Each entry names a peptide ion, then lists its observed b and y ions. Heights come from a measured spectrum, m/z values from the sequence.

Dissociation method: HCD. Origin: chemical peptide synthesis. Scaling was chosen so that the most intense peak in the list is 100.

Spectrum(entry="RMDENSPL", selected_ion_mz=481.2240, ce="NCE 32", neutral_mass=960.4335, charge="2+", data=[(229.155, 100, "y2"), (288.149, 4, "b2"), (316.187, 4, "y3"), (367.150, 3, "b6++"), (403.176, 16, "b3"), (532.218, 17, "b4"), (646.261, 33, "b5"), (733.293, 69, "b6")])

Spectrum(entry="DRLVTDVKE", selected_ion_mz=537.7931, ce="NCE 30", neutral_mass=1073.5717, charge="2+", data=[(148.060, 6, "y1"), (272.135, 2, "b2"), (276.155, 28, "y2"), (350.685, 1, "b6++"), (375.224, 28, "y3"), (385.219, 1, "b3"), (464.267, 2, "b8++"), (480.280, 8, "y8++"), (484.288, 6, "b4"), (585.336, 7, "b5"), (591.298, 2, "y5"), (700.362, 100, "b6"), (799.431, 63, "b7"), (803.451, 1, "y7"), (927.526, 6, "b8")])

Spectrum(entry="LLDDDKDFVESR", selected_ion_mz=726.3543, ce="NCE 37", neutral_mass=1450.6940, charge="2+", data=[(175.119, 22, "y1"), (227.175, 20, "b2"), (262.151, 83, "y2"), (342.202, 6, "b3"), (391.194, 24, "y3"), (440.730, 11, "y7++"), (457.229, 2, "b4"), (490.262, 27, "y4"), (498.243, 12, "y8++"), (555.757, 12, "y9++"), (613.270, 22, "y10++"), (637.330, 100, "y5"), (669.812, 13, "y11++"), (700.351, 1, "b6"), (752.357, 88, "y6"), (815.378, 3, "b7"), (880.452, 47, "y7"), (995.479, 27, "y8"), (1110.506, 24, "y9"), (1225.533, 58, "y10"), (1338.617, 6, "y11")])

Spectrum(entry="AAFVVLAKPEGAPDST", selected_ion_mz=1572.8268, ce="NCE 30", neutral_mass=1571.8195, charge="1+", data=[(290.150, 44, "b3"), (389.218, 100, "b4"), (419.177, 22, "y4"), (488.287, 90, "b5"), (601.371, 67, "b6"), (672.408, 42, "b7"), (773.331, 54, "y8"), (800.503, 5, "b8"), (897.556, 8, "b9"), (901.426, 43, "y9"), (972.463, 19, "y10"), (1026.598, 5, "b10"), (1085.547, 12, "y11"), (1154.657, 11, "b12"), (1184.616, 6, "y12"), (1366.737, 6, "b14")])

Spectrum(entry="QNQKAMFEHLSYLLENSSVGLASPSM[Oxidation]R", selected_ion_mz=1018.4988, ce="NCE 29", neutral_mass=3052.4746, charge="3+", data=[(175.119, 39, "y1"), (243.109, 20, "b2"), (371.167, 16, "b3"), (409.186, 8, "y3"), (506.239, 47, "y4"), (557.759, 24, "b9++"), (593.271, 57, "y5"), (614.301, 19, "b10++"), (657.817, 24, "b11++"), (664.308, 61, "y6"), (739.348, 19, "b12++"), (777.392, 31, "y7"), (795.890, 30, "b13++"), (834.414, 100, "y8"), (852.432, 16, "b14++"), (916.954, 14, "b15++"), (933.482, 33, "y9"), (970.493, 13, "y18++"), (973.975, 10, "b16++"), (977.451, 11, "b8"), (1020.514, 32, "y10"), (1103.544, 8, "y20++"), (1107.546, 34, "y11"), (1139.052, 11, "b20++"), (1195.594, 11, "b21++"), (1221.589, 38, "y12"), (1227.594, 12, "b10"), (1350.632, 36, "y13"), (1463.716, 23, "y14"), (1576.800, 10, "y15")])

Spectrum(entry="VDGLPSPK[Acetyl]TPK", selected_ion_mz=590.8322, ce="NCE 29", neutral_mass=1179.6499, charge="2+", data=[(147.113, 1, "y1"), (215.103, 8, "b2"), (244.166, 2, "y2"), (272.124, 50, "b3"), (306.689, 2, "y5++"), (345.213, 2, "y3"), (385.208, 7, "b4"), (398.732, 24, "y7++"), (612.372, 14, "y5"), (699.404, 5, "y6"), (796.456, 100, "y7"), (966.562, 5, "y9"), (1081.589, 2, "y10")])

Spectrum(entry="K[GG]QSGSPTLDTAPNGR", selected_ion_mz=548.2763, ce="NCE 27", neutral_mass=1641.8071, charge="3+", data=[(175.119, 3, "y1"), (222.122, 15, "y4++"), (257.640, 3, "y5++"), (346.183, 3, "y3"), (350.175, 3, "b6++"), (365.678, 1, "y7++"), (371.204, 8, "b2"), (400.698, 5, "b7++"), (443.236, 100, "y4"), (457.241, 4, "b8++"), (458.236, 4, "b3"), (514.273, 27, "y5"), (514.754, 5, "b9++"), (521.270, 4, "y10++"), (565.278, 12, "b10++"), (602.289, 22, "b5"), (615.321, 33, "y6"), (699.342, 2, "b6"), (700.842, 3, "y14++"), (730.348, 50, "y7"), (800.390, 32, "b7"), (843.432, 11, "y8"), (913.474, 9, "b8"), (944.480, 2, "y9"), (1028.501, 5, "b9"), (1200.585, 3, "b11")])

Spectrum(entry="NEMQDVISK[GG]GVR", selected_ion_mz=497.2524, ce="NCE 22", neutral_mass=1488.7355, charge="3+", data=[(175.119, 10, "y1"), (244.093, 31, "b2"), (274.187, 2, "y2"), (287.177, 4, "y4++"), (330.693, 24, "y5++"), (331.209, 20, "y3"), (375.133, 9, "b3"), (387.235, 16, "y6++"), (436.769, 6, "y7++"), (494.283, 12, "y8++"), (558.312, 22, "y9++"), (573.347, 9, "y4"), (618.219, 12, "b5"), (623.832, 100, "y10++"), (660.379, 48, "y5"), (688.354, 36, "y11++"), (717.287, 16, "b6"), (773.463, 20, "y6"), (830.371, 3, "b7"), (987.558, 8, "y8")])

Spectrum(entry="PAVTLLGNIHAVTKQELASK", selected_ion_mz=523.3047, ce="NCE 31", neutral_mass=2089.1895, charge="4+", data=[(147.113, 21, "y1"), (169.097, 100, "b2"), (234.145, 23, "y2"), (268.166, 33, "b3"), (305.182, 18, "y3"), (338.187, 4, "y6++"), (369.213, 14, "b4"), (402.235, 5, "y7++"), (404.563, 11, "y11+++"), (418.266, 15, "y4"), (442.258, 1, "y12+++"), (452.759, 7, "y8++"), (482.297, 20, "b5"), (499.279, 12, "y14+++"), (502.293, 4, "y9++"), (508.798, 7, "b10++"), (536.974, 15, "y15+++"), (537.811, 15, "y10++"), (544.317, 4, "b11++"), (547.309, 18, "y5"), (574.668, 8, "y16+++"), (593.851, 2, "b12++"), (595.381, 6, "b6"), (606.341, 45, "y11++"), (608.351, 5, "y17+++"), (641.374, 2, "y18+++"), (644.375, 2, "b13++"), (662.883, 7, "y12++"), (675.367, 20, "y6"), (719.904, 12, "y13++"), (748.415, 96, "y14++"), (766.446, 6, "b8"), (803.462, 8, "y7"), (804.957, 89, "y15++"), (861.499, 39, "y16++"), (879.530, 4, "b9"), (904.510, 16, "y8"), (912.023, 33, "y17++"), (1003.578, 9, "y9"), (1074.615, 12, "y10"), (1211.674, 8, "y11")])

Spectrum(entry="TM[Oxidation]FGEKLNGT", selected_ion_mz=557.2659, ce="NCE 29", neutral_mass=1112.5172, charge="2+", data=[(120.066, 9, "y1"), (177.087, 10, "y2"), (249.090, 100, "b2"), (291.130, 3, "y3"), (396.159, 11, "b3"), (404.214, 1, "y4"), (433.224, 2, "y8++"), (453.180, 2, "b4"), (469.226, 3, "b8++"), (497.737, 7, "b9++"), (506.742, 9, "y9++"), (532.309, 9, "y5"), (582.223, 5, "b5"), (661.352, 6, "y6"), (710.318, 2, "b6"), (718.373, 31, "y7"), (823.402, 6, "b7"), (865.441, 74, "y8"), (937.445, 4, "b8"), (994.466, 2, "b9"), (1012.477, 3, "y9")])

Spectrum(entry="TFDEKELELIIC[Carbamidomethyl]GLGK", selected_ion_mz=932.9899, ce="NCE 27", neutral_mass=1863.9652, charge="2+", data=[(147.113, 8, "y1"), (204.134, 50, "y2"), (249.123, 19, "b2"), (317.218, 12, "y3"), (364.150, 35, "b3"), (374.240, 47, "y4"), (493.193, 35, "b4"), (534.270, 86, "y5"), (553.274, 5, "b9++"), (609.816, 5, "b10++"), (621.288, 22, "b5"), (647.354, 100, "y6"), (686.897, 36, "y12++"), (746.374, 5, "b12++"), (750.330, 62, "b6"), (751.418, 62, "y13++"), (760.439, 67, "y7"), (774.884, 8, "b13++"), (808.932, 70, "y14++"), (831.426, 3, "b14++"), (863.415, 47, "b7"), (873.523, 67, "y8"), (882.466, 13, "y15++"), (992.457, 36, "b8"), (1002.565, 72, "y9"), (1105.541, 41, "b9"), (1115.649, 78, "y10"), (1218.625, 58, "b10"), (1244.692, 96, "y11"), (1331.709, 24, "b11"), (1372.787, 30, "y12"), (1491.740, 10, "b12"), (1501.829, 9, "y13"), (1548.761, 5, "b13"), (1616.856, 13, "y14"), (1661.845, 15, "b14")])

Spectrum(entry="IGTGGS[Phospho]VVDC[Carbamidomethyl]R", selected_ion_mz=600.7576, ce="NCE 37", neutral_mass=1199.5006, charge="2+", data=[(171.113, 15, "b2"), (175.119, 16, "y1"), (272.160, 3, "b3"), (335.150, 100, "y2"), (386.203, 2, "b5"), (450.177, 25, "y3"), (549.245, 47, "y4"), (648.313, 15, "y5"), (815.312, 2, "y6"), (929.355, 5, "y8"), (1087.424, 2, "y10")])